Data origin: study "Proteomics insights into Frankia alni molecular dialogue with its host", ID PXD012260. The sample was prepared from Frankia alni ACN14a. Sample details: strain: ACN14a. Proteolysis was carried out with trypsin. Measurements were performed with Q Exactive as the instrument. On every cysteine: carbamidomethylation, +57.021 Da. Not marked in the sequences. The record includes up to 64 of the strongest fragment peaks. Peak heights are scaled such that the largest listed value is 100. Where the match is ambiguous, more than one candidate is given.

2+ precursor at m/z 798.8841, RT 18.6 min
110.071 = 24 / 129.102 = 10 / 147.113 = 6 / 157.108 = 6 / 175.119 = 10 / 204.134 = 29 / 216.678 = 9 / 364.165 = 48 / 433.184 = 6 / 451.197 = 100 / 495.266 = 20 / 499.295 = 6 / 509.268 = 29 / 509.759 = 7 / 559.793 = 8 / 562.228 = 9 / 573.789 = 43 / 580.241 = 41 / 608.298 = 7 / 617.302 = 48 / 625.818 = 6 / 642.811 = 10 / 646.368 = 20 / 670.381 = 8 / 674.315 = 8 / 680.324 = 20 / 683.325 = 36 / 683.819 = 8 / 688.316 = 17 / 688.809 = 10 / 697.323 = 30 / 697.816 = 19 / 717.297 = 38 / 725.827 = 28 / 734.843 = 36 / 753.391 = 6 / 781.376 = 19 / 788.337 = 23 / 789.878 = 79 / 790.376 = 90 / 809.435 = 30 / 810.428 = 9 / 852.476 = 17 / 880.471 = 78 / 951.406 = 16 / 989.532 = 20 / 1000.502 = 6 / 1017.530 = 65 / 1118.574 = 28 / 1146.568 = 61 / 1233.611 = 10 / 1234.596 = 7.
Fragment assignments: y1 +K 147.113; y2 +G 204.134; y3 +C 364.165; y4 +S 451.197; y5 +E 580.241; y6 +H 717.297; y7 +A 788.337; y8 +Y 951.406; b4 499.295; b5 +F 646.368; b6 +Y 809.435; b7 +A 880.471; b8 +H 1017.530; b8^2+ 509.268; b9 +E 1146.568; b9^2+ 573.789; b10 +S 1233.611; b10^2+ 617.302; b11^2+ +C 697.323; b12^2+ +G 725.827; y1-H2O 129.102; y4-H2O 433.184; y5-H2O 562.228; b8-NH3 1000.502; b10-H2O^2+ 608.298; b11-H2O^2+ 688.316; b11-NH3^2+ 688.809; a7 852.476; a8 989.532; a9 1118.574; parent-H2O^2+ 789.878; parent-NH3^2+ 790.376; immonium H 110.071
Top hit: RLTQFYAHESCGK, 99%
Mods: only the fixed ones | Theoretical neutral mass: 1595.7515 Da | Error: +1.4 ppm | Intensity explained: 81% | Bonds covered: 9 of 12 | Species: Frankia alni